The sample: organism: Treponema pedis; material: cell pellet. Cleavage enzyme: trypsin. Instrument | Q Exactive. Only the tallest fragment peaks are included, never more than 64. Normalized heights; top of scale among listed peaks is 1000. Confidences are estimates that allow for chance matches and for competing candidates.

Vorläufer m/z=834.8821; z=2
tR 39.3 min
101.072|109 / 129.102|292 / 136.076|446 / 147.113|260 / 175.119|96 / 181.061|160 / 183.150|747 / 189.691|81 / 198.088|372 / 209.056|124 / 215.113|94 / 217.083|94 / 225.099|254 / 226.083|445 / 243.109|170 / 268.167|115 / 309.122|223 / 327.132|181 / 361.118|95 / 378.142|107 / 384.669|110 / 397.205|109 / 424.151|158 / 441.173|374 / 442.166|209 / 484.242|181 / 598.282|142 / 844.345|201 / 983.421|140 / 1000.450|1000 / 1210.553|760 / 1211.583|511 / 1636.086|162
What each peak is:
mz,ion
101.072,a1
129.102,y1-H2O
136.076,imm Y
147.113,y1
215.113,a2
217.083,internal TD
225.099,b2-H2O
226.083,b2-NH3
243.109,b2
268.167,internal PIG
327.132,b3-NH3
361.118,internal DMN
397.205,y3
441.173,b4-H2O
442.166,b4-NH3
484.242,y4
598.282,y5
844.345,y7
983.421,y9-NH3
1000.450,y9
1210.553,y11
Sequence: QNTDPIGVDMNSSYK (confidence 0.99)
Mods: none | Calculated mass: 1667.7461 Da | Explained intensity: 67% | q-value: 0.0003 | Neutral mass: 1667.750 Da